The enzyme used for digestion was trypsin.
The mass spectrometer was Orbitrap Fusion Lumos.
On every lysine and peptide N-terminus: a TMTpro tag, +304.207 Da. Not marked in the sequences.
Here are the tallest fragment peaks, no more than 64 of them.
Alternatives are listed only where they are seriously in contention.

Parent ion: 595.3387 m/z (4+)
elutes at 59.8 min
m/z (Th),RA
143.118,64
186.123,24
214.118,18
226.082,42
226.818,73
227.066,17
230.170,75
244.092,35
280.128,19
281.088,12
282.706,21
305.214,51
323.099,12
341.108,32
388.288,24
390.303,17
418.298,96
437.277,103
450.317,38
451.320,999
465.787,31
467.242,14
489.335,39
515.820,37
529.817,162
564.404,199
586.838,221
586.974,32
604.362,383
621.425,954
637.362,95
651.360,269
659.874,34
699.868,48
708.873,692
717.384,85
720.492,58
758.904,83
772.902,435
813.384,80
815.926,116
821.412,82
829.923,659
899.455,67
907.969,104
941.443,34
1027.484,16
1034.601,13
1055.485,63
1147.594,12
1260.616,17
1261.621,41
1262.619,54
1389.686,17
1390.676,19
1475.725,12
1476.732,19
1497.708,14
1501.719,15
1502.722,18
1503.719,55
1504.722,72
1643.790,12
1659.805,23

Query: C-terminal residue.
K = lysine.

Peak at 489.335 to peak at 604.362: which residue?
The match is aspartate (D): gap 115.027, residue mass 115.027.

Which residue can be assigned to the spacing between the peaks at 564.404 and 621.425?
The spacing comes out at 57.021. That corresponds to glycine (G), residue mass 57.021.

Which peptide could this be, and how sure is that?
LADLRGQNEDQNVGIK
Confidence in the match: 99%

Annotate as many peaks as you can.
186.123  NV-CO internal
214.118  NV internal
226.082  NE-H2O internal
244.092  NE internal
282.706  y2++
305.214  intact tag
390.303  a1
418.298  b1
437.277  b5++
451.320  y1
465.787  b6++
489.335  b2
529.817  b7++
564.404  y2
586.838  b8++
604.362  b3
621.425  y3
651.360  b9++
699.868  b10-H2O++
708.873  b10++
720.492  y4
772.902  b11++
821.412  b12-NH3++
829.923  b12++
899.455  b14-NH3++
907.969  b14++

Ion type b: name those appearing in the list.
b1, b2, b3, b5, b6, b7, b8, b9, b10, b11, b12 and b14.

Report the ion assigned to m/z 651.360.
Ion: b9++. m/z: 651.360. Corresponds to the first 9 residues (LADLRGQNE), charge 2+.

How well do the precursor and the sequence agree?
From the calculated m/z, 595.3375, an error of +1.9 ppm follows.

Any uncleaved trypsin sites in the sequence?
The enzyme failed to cut after R5, giving a count of 1.